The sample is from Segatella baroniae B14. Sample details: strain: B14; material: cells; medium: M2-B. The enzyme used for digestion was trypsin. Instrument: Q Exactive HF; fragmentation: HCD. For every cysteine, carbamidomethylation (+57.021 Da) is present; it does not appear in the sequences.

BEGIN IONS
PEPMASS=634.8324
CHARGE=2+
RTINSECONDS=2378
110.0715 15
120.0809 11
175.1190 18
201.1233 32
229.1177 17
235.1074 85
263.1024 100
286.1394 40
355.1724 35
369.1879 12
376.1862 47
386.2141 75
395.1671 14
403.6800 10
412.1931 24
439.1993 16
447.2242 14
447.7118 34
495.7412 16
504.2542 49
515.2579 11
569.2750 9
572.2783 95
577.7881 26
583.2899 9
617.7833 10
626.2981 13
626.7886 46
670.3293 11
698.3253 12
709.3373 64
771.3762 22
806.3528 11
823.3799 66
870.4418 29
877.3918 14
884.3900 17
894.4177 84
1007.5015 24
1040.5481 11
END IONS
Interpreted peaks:
583.29 y5
771.38 y7 +ST
870.44 y8 +V
1040.55 y10 +GI
229.12 b2 +DL
286.14 b3 +G
201.12 a2
110.07 imm(H)
Match: DLGIVSTHNANK
Estimated probability: 0.90
Monoisotopic mass: 1267.6521 Da; Bond coverage: 5 of 11; From protein: Uncharacterized protein (PBR_1377, D8DSX5); Precursor neutral mass: 1267.650 Da; Residues the ladder does not order: D1-L2, S6-T7, H8-K12
Further peaks fit a co-eluting peptide: DFLANHGEPNR/2 at m/z 635.30, with y1 175.12, b2 263.10, b3 376.19, y3 386.21, b4 447.22, y4 515.26, y5 572.28, b6 698.33, y6 709.34, y7 823.38, b8 884.39, y8 894.42, y9 1007.50